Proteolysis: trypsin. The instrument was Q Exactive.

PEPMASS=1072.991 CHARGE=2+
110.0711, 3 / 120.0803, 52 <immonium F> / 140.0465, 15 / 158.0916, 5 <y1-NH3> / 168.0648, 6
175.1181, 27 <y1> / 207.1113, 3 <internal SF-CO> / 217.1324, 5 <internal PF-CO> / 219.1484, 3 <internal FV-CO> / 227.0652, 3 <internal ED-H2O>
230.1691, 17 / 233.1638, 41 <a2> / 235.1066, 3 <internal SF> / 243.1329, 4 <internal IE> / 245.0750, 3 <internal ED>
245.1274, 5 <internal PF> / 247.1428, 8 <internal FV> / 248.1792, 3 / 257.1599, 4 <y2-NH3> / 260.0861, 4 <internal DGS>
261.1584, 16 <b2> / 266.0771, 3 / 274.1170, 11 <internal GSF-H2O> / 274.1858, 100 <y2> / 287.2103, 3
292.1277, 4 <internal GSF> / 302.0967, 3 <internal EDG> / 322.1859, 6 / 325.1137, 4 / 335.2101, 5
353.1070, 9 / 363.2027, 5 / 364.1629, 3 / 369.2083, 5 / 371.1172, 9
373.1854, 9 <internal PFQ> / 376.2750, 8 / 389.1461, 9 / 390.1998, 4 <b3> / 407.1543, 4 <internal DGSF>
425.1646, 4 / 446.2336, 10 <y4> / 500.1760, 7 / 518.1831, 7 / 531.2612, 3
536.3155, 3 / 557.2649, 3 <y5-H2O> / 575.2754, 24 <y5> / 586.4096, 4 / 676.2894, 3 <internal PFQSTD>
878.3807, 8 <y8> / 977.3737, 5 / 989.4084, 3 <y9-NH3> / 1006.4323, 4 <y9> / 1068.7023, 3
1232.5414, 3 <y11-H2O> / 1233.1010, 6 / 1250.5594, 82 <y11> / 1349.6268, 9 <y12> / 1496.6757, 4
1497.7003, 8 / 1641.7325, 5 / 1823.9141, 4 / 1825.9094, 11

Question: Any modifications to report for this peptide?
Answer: Modifications to report: none.

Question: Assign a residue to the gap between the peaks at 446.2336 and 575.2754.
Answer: The two peaks differ by 129.0418; this matches glutamate (E), residue mass 129.0426.

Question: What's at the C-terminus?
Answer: R = arginine.

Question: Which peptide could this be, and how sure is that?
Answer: FIEDGSFVPFQSTDEGDVR
Probability correct: 0.99
Alternative assignments: none found

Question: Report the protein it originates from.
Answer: Ig-like domain-containing protein (NEMVEDRAFT_v1g80763, A7RGM1), residues 470 to 488.